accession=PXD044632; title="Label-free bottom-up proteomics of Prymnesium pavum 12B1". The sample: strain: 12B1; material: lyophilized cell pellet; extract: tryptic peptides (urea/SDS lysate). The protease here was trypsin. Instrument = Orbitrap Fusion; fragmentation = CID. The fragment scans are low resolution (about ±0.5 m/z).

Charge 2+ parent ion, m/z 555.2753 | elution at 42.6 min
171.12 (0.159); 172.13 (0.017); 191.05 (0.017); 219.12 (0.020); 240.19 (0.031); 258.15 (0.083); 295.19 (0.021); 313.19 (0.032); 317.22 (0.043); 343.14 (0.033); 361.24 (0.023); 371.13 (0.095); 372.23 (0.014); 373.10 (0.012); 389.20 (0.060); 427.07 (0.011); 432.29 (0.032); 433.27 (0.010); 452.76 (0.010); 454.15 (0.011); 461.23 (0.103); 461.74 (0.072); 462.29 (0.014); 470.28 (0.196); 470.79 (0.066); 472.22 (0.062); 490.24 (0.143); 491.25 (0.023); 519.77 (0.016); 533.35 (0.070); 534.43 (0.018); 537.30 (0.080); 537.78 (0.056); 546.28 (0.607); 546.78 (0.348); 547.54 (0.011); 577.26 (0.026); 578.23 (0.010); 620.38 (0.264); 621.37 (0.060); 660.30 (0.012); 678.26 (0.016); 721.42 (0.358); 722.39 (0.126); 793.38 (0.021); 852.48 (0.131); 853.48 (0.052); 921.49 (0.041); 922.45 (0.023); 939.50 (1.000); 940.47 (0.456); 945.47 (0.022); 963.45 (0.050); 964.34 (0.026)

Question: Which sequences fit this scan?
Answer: ALASM[Oxidation]ESSGLK
Assignment confidence: 0.98

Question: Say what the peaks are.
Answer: 317.22 y3, 343.14 b4, 472.22 b5-H2O, 490.24 b5, 546.28 precursor-H2O++, 620.38 y6, 621.37 y6 M+1, 793.38 b8, 945.47 b10-H2O, 963.45 b10, 964.34 b10 M+1